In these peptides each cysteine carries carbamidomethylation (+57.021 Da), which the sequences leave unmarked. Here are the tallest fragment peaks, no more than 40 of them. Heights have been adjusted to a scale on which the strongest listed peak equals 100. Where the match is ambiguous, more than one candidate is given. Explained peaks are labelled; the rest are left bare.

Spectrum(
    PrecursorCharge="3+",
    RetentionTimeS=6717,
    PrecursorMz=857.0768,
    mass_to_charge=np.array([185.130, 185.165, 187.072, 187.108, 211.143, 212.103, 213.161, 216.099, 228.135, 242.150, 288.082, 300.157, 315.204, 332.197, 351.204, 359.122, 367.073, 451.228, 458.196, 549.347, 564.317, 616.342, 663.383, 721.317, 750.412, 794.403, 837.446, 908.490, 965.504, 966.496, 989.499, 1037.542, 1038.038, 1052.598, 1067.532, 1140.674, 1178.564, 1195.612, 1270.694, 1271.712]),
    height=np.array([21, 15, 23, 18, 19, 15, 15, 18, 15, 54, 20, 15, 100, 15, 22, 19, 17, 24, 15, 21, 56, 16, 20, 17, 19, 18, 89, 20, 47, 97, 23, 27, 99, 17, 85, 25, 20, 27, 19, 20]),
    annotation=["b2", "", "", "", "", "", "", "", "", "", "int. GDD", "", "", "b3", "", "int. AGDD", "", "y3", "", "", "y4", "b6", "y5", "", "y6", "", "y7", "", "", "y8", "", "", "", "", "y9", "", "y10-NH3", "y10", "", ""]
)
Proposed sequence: IAFANVDWAGDDVQTESSVLFER
Match probability: 0.99
Modifications: none
Calculated monoisotopic mass: 2568.2132 Da
Precursor mass error: -1.8 ppm
Matched intensity: 42%
Bonds covered: 11 of 22
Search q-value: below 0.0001
Residues whose order the peaks leave open: I1-A2, A4-V6, D7-V13, F21-R23

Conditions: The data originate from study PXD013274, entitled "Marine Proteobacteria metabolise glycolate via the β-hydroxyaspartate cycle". This one is from Paracoccus denitrificans PD1222. Sample conditions: strain: PD1222; material: cells; time: mid-exponential phase; extract: SDS lysate, tryptic peptides (SP3). The protease used was trypsin. What were the spectra measured on? Q Exactive.